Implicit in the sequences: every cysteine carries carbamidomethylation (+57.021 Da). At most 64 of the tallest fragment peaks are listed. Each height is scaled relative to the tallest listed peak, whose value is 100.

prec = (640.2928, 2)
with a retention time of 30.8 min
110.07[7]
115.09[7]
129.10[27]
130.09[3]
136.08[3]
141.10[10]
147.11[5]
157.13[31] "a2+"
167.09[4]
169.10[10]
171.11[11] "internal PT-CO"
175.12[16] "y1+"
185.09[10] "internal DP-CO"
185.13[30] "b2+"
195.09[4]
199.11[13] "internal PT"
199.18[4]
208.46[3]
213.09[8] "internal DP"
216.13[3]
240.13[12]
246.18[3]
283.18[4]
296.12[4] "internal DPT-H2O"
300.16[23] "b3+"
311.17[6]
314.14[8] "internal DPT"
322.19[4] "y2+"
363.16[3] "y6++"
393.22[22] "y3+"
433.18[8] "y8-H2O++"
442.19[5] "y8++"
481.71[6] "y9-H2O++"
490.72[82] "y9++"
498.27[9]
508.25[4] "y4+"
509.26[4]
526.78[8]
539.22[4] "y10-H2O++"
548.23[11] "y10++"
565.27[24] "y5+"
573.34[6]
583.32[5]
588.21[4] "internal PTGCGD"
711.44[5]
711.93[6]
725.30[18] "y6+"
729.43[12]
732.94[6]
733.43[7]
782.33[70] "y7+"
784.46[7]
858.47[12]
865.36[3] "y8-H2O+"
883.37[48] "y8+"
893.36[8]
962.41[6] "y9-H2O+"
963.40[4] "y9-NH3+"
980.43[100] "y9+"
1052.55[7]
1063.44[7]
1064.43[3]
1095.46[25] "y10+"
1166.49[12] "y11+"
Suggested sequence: IADPTGCGDAFR
Probability correct: 0.99
Molecular formula: C53H82N16O19S; Calculated mass: 1278.5663 Da; Precursor error: +3.7 ppm; Cleavages seen: 11 of 11; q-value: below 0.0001; Observed mass: 1278.571 Da
Looks chimeric with: ILGHEGVGIVER/2 at m/z 639.86, with 573.34: y5+ | 729.43: y7+ | 858.47: y8+ | 1052.55: y10+

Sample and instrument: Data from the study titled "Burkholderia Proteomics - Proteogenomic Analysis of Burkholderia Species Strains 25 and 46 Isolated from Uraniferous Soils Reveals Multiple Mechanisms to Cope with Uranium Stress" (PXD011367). The biological material was derived from Burkholderia sp. H5.7(2011). Two Burkholderia strains isolated from uranium-contaminated soil were grown in microcosms with or without uranyl nitrate to study how they cope with uranium stress. Cell proteomes from treated and untreated cultures at day 1, the time of maximum uranium depletion, were compared by label-free shotgun proteomics alongside genome sequencing. Recorded for this sample: strain: SRS-46; genome: SAMN08567954; material: cells; treatment: untreated (no uranium); dose: 0 µM uranium; time: 1 day; medium: 4 M medium with 0.04% yeast extract. enzyme=trypsin. Recorded on Q Exactive.